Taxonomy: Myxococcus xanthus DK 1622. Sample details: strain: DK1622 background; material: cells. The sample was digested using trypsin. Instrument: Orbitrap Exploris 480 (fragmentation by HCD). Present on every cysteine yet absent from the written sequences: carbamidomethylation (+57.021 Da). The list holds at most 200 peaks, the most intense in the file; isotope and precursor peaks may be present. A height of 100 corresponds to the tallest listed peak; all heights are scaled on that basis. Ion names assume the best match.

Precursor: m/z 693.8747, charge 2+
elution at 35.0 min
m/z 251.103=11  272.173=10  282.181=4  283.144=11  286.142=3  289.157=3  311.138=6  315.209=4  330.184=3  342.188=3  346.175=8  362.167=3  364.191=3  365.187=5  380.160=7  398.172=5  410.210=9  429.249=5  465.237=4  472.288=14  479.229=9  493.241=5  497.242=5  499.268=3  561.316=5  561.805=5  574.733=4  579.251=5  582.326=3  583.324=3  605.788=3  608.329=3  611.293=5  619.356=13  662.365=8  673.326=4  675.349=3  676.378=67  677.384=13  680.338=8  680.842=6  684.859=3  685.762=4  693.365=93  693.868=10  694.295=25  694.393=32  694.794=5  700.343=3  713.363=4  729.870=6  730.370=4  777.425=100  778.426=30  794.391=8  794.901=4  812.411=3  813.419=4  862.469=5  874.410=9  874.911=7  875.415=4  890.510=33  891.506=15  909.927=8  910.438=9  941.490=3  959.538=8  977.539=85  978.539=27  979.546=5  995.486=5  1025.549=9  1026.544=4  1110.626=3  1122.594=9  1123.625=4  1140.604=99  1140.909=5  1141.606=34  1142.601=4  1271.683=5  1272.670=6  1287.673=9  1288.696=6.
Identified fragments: int. YS = 251.103, y2 = 272.173, int. FY-CO = 283.144, int. FY = 311.138, int. FYS-H2O = 380.160, int. FYS = 398.172, b3 = 410.210, int. YSLT = 465.237, y4 = 472.288, b4-H2O = 479.229, b4 = 497.242, y10-H2O++ = 561.805, y5 = 619.356, y6 = 676.378, y6 isotope = 677.384, y7 = 777.425, y7 isotope = 778.426, y8 = 890.510, y8 isotope = 891.506, y9-H2O = 959.538, y9 = 977.539, y9 isotope = 978.539, y9 2nd isotope = 979.546, y10-H2O = 1122.594, y10 = 1140.604, y10 isotope = 1141.606, y10 2nd isotope = 1142.601, b11 = 1271.683, y11 = 1287.673
Sequence: VFYSLTGFSLRP
Est. probability: 99%
PTMs: none
Share of listed intensity explained: 61%
Bond coverage: 10 of 11
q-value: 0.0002
From protein: Heat shock protein 70 family protein (MXAN_5323, Q1D1K0)
Residues: 679-690
Observed mass: 1385.735 Da
Stretches of unproven order: S9-L10